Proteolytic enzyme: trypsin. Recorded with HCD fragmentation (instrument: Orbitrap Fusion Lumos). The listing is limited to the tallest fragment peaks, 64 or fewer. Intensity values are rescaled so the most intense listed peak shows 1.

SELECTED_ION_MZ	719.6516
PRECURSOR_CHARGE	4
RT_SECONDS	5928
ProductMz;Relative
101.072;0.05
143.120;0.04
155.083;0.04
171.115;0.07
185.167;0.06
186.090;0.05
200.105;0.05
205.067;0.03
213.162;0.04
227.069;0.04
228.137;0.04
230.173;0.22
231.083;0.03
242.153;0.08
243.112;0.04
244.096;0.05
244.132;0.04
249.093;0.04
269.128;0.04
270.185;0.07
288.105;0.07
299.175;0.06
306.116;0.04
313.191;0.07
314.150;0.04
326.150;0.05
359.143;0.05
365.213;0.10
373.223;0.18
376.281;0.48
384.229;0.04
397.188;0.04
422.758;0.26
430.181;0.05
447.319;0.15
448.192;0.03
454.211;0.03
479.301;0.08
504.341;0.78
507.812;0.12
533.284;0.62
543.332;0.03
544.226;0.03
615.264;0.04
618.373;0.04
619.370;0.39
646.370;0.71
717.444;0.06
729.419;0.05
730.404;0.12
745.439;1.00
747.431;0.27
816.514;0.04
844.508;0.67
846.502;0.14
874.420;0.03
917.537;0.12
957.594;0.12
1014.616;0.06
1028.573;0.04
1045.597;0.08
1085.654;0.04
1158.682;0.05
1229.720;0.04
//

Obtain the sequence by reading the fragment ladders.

Taking the precursor at m/z 719.6516 with its charge of 4+, we get a neutral mass of 2874.577 Da.

y series from the C-terminal end, starting value H2O + H+ (19.018):
y1 376.281: +357.263 = K(+229.16)
y2 447.319: +71.038 = A
y3 504.341: +57.022 = G
y4 619.370: +115.029 = D
y5 747.431: +128.061 = Q
y6 846.502: +99.071 = V
y7 917.537: +71.035 = A
y8 1045.597: +128.060 = Q
y9 1158.682: +113.085 = L/I
y10 1229.720: +71.038 = A
From the last y ion to the intact peptide (MH+): 1645.86 = a gap that this step does not resolve

The b ladder begins at 1.007 (a proton) and is read from the N-terminus:
b? 533.284: +532.277 = a gap that this step does not resolve
b? 646.370: +113.086 = L/I
b? 745.439: +99.069 = V
b? 844.508: +99.069 = V
b? 957.594: +113.086 = L/I
b? 1014.616: +57.022 = G
b? 1085.654: +71.038 = A

From b 1085.654, y 1229.720 and the neutral mass: 561.22 = a gap that this step does not resolve

Putting the steps together: [532.277]LVVLGA[561.22]ALQAVQDGAK(tmt). This is not a full sequence. Each L may be isoleucine.

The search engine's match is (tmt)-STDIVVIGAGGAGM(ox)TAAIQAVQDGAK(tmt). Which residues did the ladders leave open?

532.277: (tmt)-STD, 532.270 by calculation
561.22: GGAGM(ox)TA, 561.222 by calculation
Calculated mass 2874.553 Da; observed 2874.577 Da.

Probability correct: 99%
Fragment annotation: 101.07 -> immonium Q | 143.12 -> IG-CO internal | 171.12 -> IG internal | 185.17 -> IV-CO internal | 186.09 -> GAG internal | 200.11 -> QA internal | 205.07 -> GM(ox) internal | 213.16 -> IV internal | 228.14 -> VQ internal | 230.17 -> intact tag | 231.08 -> M(ox)T-H2O internal | 242.15 -> IQ internal | 243.11 -> GAGG internal | 244.10 -> QD internal | 244.13 -> TAA internal | 249.09 -> M(ox)T internal | 270.19 -> VIG internal | 288.11 -> GM(ox)T-H2O internal | 299.18 -> QAV internal | 306.12 -> GM(ox)T internal | 313.19 -> AIQ internal | 365.21 -> y5-H2O²⁺ | 376.28 -> y1 | 384.23 -> AAIQ internal | 447.32 -> y2 | 504.34 -> y3 | 533.28 -> b3 | 618.37 -> a4 | 619.37 -> y4 | 646.37 -> b4 | 717.44 -> a5 | 729.42 -> y5-H2O | 730.40 -> y5-NH3 | 745.44 -> b5 | 747.43 -> y5 | 816.51 -> a6 | 844.51 -> b6 | 846.50 -> y6 | 917.54 -> y7 | 957.59 -> b7 | 1014.62 -> b8 | 1028.57 -> y8-NH3 | 1045.60 -> y8 | 1085.65 -> b9 | 1158.68 -> y9 | 1229.72 -> y10